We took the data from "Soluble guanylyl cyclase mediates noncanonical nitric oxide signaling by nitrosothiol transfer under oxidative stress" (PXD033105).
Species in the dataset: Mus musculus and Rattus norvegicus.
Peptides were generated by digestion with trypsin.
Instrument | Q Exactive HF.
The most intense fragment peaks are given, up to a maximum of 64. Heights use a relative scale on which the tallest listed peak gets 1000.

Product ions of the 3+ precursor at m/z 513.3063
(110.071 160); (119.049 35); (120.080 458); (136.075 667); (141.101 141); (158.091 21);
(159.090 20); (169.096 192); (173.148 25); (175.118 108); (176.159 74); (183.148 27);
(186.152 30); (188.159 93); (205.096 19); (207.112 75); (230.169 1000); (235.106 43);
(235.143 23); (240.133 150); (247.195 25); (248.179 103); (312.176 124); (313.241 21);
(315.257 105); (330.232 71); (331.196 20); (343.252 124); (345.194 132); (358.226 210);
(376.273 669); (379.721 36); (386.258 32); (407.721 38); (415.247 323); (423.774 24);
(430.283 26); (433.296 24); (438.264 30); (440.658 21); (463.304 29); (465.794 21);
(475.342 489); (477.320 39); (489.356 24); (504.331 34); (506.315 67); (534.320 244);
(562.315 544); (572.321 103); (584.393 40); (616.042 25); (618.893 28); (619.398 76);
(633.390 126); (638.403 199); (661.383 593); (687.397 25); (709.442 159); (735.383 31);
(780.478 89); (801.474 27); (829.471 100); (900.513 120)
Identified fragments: 376.273 [y1 +K(+229.16)]; 475.342 [y2 +V]; 638.403 [y3 +Y]; 709.442 [y4 +A]; 780.478 [y5 +A]; 358.226 [b1 +(+229.16)-Q]; 415.247 [b2 +G]; 562.315 [b3 +F]; 661.383 [b4 +V]; 829.471 [b6 +PA]; 900.513 [b7 +A]; 330.232 [a1]; 534.320 [a3]; 633.390 [a4]; 801.474 [a6]; 141.101 [internal PA-28]; 169.096 [internal PA]; 205.096 [internal GF]; 207.112 [internal AY-28]; 235.106 [internal AY]; 240.133 [internal PAA]; 120.080 [immonium F]; 136.075 [immonium Y]; 230.169 [cleaved tag]
Proposed peptide: (+229.16)-QGFVPAAYVK(+229.16), probability 99%
Modifications: a TMT 6/10/11-plex tag on the N-terminus and a TMT 6/10/11-plex tag on K10; Matched intensity: 77%; Cleavages seen: 9 of 9